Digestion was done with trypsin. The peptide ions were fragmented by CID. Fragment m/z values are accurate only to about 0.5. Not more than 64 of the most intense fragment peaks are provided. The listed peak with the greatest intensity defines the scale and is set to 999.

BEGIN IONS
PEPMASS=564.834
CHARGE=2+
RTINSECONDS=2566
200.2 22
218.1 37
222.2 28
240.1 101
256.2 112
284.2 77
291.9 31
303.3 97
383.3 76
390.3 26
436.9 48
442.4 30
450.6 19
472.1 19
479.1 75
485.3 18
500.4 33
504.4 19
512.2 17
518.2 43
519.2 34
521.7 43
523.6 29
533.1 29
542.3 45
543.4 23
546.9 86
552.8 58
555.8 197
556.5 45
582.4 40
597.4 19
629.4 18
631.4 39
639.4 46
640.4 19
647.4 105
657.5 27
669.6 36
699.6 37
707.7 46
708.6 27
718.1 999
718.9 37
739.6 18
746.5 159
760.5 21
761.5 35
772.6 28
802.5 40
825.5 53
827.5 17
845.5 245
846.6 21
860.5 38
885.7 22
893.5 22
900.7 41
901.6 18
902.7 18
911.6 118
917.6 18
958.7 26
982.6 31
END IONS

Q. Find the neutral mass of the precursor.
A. First m/z − 1.00728, then × 2: 1127.653 Da.

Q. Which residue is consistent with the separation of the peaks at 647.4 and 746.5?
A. Observed difference: 99.1. Matching residue: valine (V). Residue mass: 99.1.

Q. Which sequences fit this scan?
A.
- [Carbamidomethyl]-ILVVGAEKDK - highly likely

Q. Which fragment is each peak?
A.
- y3, 390.3
- y6, 647.4
- y7, 746.5
- y8, 845.5
- y9, 958.7
- b2, 284.2
- b3, 383.3
- b9, 982.6
- y6-H2O, 629.4
- y8-H2O, 827.5
- a2, 256.2
- parent-H2O^2+, 555.8
- y8 M+1, 846.6

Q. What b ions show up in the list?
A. b2, b3 and b9.

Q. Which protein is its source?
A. Probable manganese-dependent inorganic pyrophosphatase (ppaC, P65752), residues 264 to 273.